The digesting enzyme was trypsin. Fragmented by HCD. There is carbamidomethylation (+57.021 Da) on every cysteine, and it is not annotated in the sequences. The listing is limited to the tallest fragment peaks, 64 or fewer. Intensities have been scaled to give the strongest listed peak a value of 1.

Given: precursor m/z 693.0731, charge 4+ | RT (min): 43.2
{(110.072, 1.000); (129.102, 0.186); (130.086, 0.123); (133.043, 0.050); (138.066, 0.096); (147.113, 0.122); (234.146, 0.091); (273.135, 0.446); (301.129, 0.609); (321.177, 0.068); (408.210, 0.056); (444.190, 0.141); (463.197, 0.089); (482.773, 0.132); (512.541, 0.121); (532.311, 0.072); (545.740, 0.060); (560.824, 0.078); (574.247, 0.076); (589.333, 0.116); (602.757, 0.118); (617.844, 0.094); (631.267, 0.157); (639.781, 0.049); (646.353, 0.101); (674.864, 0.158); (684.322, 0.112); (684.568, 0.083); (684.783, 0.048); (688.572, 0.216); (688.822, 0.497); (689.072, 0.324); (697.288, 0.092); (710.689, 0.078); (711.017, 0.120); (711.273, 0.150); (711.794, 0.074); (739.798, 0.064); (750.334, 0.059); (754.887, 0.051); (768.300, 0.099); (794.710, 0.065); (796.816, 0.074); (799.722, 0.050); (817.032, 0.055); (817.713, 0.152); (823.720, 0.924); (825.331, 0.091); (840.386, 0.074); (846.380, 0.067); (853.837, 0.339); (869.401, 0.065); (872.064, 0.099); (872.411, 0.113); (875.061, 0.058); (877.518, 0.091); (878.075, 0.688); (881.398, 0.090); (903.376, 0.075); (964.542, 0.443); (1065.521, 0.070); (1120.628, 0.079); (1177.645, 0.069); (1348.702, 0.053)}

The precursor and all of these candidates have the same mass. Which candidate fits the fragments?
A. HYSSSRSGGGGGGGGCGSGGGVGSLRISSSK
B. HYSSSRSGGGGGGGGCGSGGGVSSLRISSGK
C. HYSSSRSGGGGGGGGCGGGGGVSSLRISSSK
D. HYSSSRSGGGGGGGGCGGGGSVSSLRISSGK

Chosen: C (HYSSSRSGGGGGGGGCGGGGGVSSLRISSSK). How many b and y ions match? 22 for A, 16 for B, 36 for C and 25 for D.

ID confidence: 0.99
Fragment ions: 147.113 (y1), 234.146 (y2), 321.177 (y3), 408.210 (y4), 877.518 (y8), 964.542 (y9), 482.773 (y9++), 532.311 (y10++), 1120.628 (y11), 560.824 (y11++), 1177.645 (y12), 589.333 (y12++), 617.844 (y13++), 646.353 (y14++), 1348.702 (y15), 674.864 (y15++), 754.887 (y16++), 794.710 (y28+++), 823.720 (y29+++), 878.075 (y30+++), 301.129 (b2), 545.740 (b12++), 574.247 (b13++), 602.757 (b14++), 631.267 (b15++), 711.273 (b16++), 739.798 (b17++), 768.300 (b18++), 512.541 (b18+++), 796.816 (b19++), 825.331 (b20++), 853.837 (b21++), 903.376 (b22++), 750.334 (b26+++), 817.032 (b28+++), 875.061 (b30+++), 129.102 (y1-H2O), 130.086 (y1-NH3), 273.135 (a2), 688.572 (prec-H2O++++), 688.822 (prec-NH3++++), 110.072 (imm(H)), 133.043 (imm(C(cam))), 689.072 (prec-NH3++++ iso1)